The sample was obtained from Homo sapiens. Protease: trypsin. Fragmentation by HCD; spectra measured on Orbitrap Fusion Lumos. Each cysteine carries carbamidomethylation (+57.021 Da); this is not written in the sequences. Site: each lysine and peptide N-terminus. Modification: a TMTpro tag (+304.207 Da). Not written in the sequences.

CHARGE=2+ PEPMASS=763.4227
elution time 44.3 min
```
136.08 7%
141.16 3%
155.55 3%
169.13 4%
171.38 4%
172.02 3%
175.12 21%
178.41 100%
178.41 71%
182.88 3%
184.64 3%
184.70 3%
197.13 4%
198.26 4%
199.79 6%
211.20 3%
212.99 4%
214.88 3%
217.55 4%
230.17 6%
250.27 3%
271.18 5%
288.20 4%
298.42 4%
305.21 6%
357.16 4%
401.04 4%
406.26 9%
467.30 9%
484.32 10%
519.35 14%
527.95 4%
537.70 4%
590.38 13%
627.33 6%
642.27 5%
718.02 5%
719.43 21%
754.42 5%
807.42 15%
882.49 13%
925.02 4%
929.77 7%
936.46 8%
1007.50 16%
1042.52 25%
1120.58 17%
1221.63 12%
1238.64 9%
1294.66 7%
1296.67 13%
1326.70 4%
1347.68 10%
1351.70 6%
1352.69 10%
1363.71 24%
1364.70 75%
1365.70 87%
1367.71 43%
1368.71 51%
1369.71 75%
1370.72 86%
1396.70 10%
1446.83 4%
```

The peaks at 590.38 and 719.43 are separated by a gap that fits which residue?
Difference 129.05, in line with glutamate (E) (residue mass 129.04).

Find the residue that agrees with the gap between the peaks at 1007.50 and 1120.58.
The gap amounts to 113.08; the matching residue is leucine or isoleucine (L/I) at residue mass 113.08.

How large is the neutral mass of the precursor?
1524.831 Da, i.e. (m/z − 1.00728) × 2.

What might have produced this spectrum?
TLAEYCPVLR
Probability correct: 99%

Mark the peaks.
1042.52: b6 | 175.12: y1 | 719.43: b4 | 1120.58: y9 | 1007.50: y8 | 807.42: y6 | 519.35: b2 | 882.49: b5 | 590.38: b3 | 484.32: y4 | 467.30: y4-NH3 | 1238.64: b8 | 406.26: b1 | 936.46: y7 | 136.08: immonium Y | 627.33: y5-NH3 | 305.21: intact tag | 271.18: y2-NH3 | 754.42: prec-H2O²⁺ | 357.16: int. CPV | 288.20: y2

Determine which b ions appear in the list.
b1, b2, b3, b4, b5, b6 and b8.

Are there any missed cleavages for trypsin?
No, none.

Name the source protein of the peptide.
F-box/LRR-repeat protein 15 (FBXL15, Q9H469), residues 239 to 248.

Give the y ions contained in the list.
y1, y2, y4, y6, y7, y8 and y9.